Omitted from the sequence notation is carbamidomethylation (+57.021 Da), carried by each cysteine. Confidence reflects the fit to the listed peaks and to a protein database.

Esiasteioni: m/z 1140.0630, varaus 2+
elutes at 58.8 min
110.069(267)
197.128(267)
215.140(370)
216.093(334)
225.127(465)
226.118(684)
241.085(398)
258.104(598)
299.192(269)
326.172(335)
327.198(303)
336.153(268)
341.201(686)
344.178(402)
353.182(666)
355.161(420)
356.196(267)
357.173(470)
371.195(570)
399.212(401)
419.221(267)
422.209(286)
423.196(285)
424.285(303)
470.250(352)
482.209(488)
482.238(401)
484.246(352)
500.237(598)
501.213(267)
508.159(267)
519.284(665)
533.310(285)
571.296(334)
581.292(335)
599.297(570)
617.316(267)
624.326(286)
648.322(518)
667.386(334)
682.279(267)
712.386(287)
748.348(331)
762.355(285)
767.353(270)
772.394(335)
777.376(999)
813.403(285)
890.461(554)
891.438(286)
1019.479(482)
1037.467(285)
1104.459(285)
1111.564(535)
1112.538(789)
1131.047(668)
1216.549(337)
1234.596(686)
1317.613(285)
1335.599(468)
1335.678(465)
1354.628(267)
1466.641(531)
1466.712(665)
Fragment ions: a2 = 215.140, b2-H2O = 225.127, b3-H2O = 353.182, b3 = 371.195, b4 = 500.237, y4 = 519.284, b5-H2O = 581.292, b5 = 599.297, y5 = 648.322, b6 = 712.386, y6 = 777.376, y7 = 890.461, prec-H2O++ = 1131.047, y10 = 1234.596, y11-H2O = 1317.613
Putative IDs:
- ELQEVITMTSQELEESREK (0.99)
PTMs: none | Elemental formula: C94H159N25O38S | Precursor mass error: +5.1 ppm | Intensity explained: 31% | Cleavages seen: 9 of 18 | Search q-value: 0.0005 | Protein match: Golgin subfamily A member 3 (Golga3, P55937) | Species: Mus musculus | Order taken from the database: E1-Q3, T7-T9, S10-E12, S16-K19

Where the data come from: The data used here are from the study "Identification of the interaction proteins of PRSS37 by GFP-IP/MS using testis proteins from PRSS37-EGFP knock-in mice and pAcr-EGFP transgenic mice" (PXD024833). Species of origin: Mus musculus. Sample conditions: material: testis; genotype: PRSS37-EGFP knock-in heterozygous; extract: anti-GFP immunoprecipitation. Proteolytic enzyme: trypsin. Source instrument: TripleTOF 5600.